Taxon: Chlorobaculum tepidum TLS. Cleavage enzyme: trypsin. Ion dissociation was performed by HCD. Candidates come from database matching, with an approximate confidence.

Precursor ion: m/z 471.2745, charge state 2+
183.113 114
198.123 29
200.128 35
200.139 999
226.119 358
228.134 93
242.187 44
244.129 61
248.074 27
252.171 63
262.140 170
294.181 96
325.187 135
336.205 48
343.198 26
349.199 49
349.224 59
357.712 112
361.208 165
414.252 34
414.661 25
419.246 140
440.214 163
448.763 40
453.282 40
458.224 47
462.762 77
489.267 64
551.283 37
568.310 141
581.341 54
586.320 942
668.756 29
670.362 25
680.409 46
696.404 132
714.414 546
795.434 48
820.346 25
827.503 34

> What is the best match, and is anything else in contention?
NIKPQVDK [99%]

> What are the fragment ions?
{"int PQ-CO": 198.123, "a_2": 200.139, "int PQ": 226.119, "b_2": 228.134, "int IK": 242.187, "y_2-H2O": 244.129, "y_2": 262.140, "int PQV": 325.187, "y_3-H2O": 343.198, "y_6-NH3²⁺": 349.199, "y_6²⁺": 357.712, "y_3": 361.208, "y_7²⁺": 414.252, "int PQVD": 440.214, "b_4": 453.282, "parent-NH3²⁺": 462.762, "y_4": 489.267, "y_5-H2O": 568.310, "b_5": 581.341, "y_5": 586.320, "b_6": 680.409, "y_6-H2O": 696.404, "y_6": 714.414, "b_7": 795.434, "y_7": 827.503}

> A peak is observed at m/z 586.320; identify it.
What appears at m/z 586.320 is y_5, namely the last 5 residues (PQVDK), charge 1+.

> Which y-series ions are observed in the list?
y2, y3, y4, y5, y6 and y7.